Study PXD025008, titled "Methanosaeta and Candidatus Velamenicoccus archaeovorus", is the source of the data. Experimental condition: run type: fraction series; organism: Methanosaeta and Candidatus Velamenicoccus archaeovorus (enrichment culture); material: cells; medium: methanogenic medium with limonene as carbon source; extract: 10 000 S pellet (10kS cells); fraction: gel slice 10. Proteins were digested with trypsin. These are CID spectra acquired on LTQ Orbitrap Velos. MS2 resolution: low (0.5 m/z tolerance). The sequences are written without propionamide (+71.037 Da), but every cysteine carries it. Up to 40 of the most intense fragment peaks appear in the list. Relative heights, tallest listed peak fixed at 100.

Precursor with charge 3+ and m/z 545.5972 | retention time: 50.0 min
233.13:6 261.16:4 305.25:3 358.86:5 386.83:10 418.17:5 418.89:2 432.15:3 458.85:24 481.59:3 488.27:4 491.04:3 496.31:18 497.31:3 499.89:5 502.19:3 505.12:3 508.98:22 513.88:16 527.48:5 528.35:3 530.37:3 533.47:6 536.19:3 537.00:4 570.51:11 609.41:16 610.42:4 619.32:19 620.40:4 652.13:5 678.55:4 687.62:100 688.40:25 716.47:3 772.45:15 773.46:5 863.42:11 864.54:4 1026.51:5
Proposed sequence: KTQ[+0.9840]EMPFYIYADK
Confidence in the match: high
Elemental formula: C76H111N15O23S | Theoretical neutral mass: 1633.7698 Da | Explained intensity: 72% | Cleavages seen: 7 of 12 | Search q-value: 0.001 | Measured neutral mass: 1633.770 Da | Order taken from the database: K1-E4, Y10-A11, D12-K13
Assigned peaks:
y5²⁺ 305.25
b6²⁺ 358.86
y6²⁺ 386.83
b7²⁺ 432.15
b4 488.27
y4 496.31
y4 isotope 497.31
y8-H2O²⁺ 499.89
y8²⁺ 508.98
b8²⁺ 513.88
b9²⁺ 570.51
y5 609.41
y5 isotope 610.42
b5 619.32
b5 isotope 620.40
b11²⁺ 687.62
b6 716.47
y6 772.45
y6 isotope 773.46
b7 863.42
b7 isotope 864.54
b8 1026.51